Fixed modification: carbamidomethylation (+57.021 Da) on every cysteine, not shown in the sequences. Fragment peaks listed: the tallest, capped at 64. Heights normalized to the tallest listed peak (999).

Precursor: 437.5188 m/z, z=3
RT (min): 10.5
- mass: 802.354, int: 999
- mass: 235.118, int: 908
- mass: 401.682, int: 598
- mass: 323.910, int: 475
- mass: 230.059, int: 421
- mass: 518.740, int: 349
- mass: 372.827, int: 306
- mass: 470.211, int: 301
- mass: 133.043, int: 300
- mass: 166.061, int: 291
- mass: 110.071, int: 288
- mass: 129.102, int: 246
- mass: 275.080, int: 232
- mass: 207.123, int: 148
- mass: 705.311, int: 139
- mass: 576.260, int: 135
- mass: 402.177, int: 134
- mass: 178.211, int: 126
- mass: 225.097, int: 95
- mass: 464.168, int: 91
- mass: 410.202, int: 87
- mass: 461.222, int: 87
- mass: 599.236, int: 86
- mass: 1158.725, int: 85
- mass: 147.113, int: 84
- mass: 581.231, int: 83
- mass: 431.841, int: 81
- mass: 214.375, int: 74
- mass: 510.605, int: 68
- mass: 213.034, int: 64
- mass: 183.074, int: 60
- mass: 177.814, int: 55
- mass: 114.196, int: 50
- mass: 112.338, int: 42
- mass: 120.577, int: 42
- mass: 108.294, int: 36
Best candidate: CNPHPEDEQGK (confidence 0.99)
Formula: C52H79N17O21S | Mass error: -0.9 ppm | Bond coverage: 6 of 10 | Neutral mass: 1309.535 Da
Peak labels: 110.071 = immonium H, 129.102 = y1-H2O, 133.043 = a1, 147.113 = y1, 207.123 = internal-PH-CO, 235.118 = internal-PH, 275.080 = b2, 401.682 = y7^2, 402.177 = y7^2 M+1, 431.841 = prec-NH3^3, 470.211 = y8^2, 518.740 = y9^2, 576.260 = y5, 599.236 = internal-PEDEQ, 705.311 = y6, 802.354 = y7

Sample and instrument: Recorded for this sample: run type: standard; material: synthetic tryptic peptide pool. Instrument: Orbitrap Fusion ETD (fragmentation by HCD). Material: synthetic peptides.